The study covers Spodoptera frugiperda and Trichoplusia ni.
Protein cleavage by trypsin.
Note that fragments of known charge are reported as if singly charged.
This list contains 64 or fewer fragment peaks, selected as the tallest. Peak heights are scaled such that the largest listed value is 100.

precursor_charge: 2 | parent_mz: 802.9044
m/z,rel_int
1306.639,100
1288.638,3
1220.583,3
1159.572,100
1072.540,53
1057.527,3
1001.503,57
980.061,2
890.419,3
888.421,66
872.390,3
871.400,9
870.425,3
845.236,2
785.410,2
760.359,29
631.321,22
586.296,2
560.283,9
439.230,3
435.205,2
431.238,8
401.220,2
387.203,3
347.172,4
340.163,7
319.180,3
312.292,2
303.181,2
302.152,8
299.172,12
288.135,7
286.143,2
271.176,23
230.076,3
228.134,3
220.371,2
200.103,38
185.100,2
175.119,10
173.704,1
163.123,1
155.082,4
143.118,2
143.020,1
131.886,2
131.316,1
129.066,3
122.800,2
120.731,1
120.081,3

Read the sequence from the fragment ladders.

The precursor m/z of 802.9044 at charge 2+ translates to a neutral mass of 1603.794 Da.

Reading the y ions from the C-terminus, with water plus a proton (19.018) as the start:
y1 175.119: +156.101 = R
y2 303.181: +128.062 = Q
y3 431.238: +128.057 = Q
y4 560.283: +129.045 = E
y5 631.321: +71.038 = A
y6 760.359: +129.038 = E
y7 888.421: +128.062 = Q
y8 1001.503: +113.082 = L/I
y9 1072.540: +71.037 = A
y10 1159.572: +87.032 = S
y11 1306.639: +147.067 = F
Subtract the last y ion from the whole peptide (MH+): 298.16 = an open gap

Stepping through the b ions from the N-terminus, beginning from a proton (1.007):
b ion 129.066: +128.059 = a mass that would fit Q, or A + G
b ion 200.103: +71.037 = A
b ion 299.172: +99.069 = V

Result: [128.059]AVFSALQEAEQQR, incomplete where a mass is shown. Leu and Ile weigh the same, so both are written L.

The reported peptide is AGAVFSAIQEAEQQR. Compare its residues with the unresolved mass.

- AG: calculated 128.059, observed 128.059
Its calculated mass is 1603.795 Da, and the precursor gives 1603.794.

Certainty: very strong, 99%
Marked peaks:
1159.572	y10
1306.639	y11
888.421	y7
1001.503	y8
1072.540	y9
200.103	b3
760.359	y6
271.176	a4
631.321	y5
299.172	b4
175.119	y1
560.283	y4
871.400	y7-NH3
431.238	y3
129.066	b2
1288.638	y11-H2O
120.081	imm. F
228.134	internal-GAV
303.181	y2
586.296	b7-H2O